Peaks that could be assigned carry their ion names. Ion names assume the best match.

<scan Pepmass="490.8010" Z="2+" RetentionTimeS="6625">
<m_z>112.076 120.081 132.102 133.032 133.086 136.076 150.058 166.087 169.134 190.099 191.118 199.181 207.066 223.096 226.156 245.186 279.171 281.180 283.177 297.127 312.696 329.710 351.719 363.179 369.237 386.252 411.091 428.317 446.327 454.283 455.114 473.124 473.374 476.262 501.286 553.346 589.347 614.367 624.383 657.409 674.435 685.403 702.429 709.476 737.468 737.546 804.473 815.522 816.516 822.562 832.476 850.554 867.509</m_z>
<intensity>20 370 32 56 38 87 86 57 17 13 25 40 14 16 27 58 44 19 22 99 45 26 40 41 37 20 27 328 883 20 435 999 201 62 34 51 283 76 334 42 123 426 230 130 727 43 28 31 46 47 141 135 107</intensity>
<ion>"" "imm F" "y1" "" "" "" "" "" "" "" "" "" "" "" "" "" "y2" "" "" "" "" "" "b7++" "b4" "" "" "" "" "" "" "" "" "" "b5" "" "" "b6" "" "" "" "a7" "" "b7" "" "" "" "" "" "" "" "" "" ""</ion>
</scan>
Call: PAGHLLLFL
How sure: 0.75
Alternatives: LPAGHLLLF (0.05)
Precursor neutral mass: 979.587 Da

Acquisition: The sample was obtained from Homo sapiens. Experimental condition: material: primary tumor tissue (colon); clinical group: colorectal adenocarcinoma; extract: HLA class I peptides (W6/32 immunoprecipitation). Which protease was used? None; the peptides were measured undigested. The spectra were recorded on Orbitrap Ascend.